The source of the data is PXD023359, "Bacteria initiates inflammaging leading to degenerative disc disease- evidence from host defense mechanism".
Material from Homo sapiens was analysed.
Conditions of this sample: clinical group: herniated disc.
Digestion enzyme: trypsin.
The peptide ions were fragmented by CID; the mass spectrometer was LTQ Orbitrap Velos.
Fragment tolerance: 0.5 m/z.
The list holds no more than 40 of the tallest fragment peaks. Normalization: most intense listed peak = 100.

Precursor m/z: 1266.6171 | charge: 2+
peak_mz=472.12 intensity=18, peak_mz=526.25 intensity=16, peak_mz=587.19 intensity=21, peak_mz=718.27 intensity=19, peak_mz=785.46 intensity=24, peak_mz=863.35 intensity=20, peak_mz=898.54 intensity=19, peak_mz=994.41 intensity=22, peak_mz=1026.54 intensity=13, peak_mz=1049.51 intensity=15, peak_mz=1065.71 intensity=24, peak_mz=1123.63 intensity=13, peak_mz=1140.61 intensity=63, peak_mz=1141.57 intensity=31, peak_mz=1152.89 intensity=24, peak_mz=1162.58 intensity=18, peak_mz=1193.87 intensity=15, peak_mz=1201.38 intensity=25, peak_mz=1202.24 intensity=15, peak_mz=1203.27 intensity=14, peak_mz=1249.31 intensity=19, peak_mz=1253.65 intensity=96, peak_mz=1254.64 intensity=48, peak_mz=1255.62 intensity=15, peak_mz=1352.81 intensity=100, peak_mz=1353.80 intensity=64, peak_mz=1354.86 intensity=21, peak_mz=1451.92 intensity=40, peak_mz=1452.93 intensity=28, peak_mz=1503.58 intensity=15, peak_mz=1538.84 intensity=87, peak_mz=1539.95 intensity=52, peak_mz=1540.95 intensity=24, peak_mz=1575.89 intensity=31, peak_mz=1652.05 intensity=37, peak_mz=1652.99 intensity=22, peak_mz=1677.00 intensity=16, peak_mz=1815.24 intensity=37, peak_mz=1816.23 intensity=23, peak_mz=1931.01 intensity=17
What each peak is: y4 = 526.25; y6 = 785.46; y7 = 898.54; y8 = 1026.54; y9 = 1140.61; y10 = 1253.65; y11 = 1352.81; y12 = 1451.92; y13 = 1538.84; y14 = 1652.05; y15 = 1815.24; y18(2+) = 1065.71; y19(2+) = 1152.89; y20(2+) = 1201.38; b6 = 718.27; b8 = 994.41; b20(2+) = 1193.87; y9-NH3 = 1123.63; b7-H2O = 863.35; b10-H2O = 1162.58; y9 13C = 1141.57; y10 13C = 1254.64; y11 13C = 1353.80; y12 13C = 1452.93; y13 13C = 1539.95; y14 13C = 1652.99; y15 13C = 1816.23
Candidate sequences:
1. MPC[Propionamide]AEDYLSVVLNQLC[Carbamidomethyl]VLHEK - 70%
Neutral mass: 2531.220 Da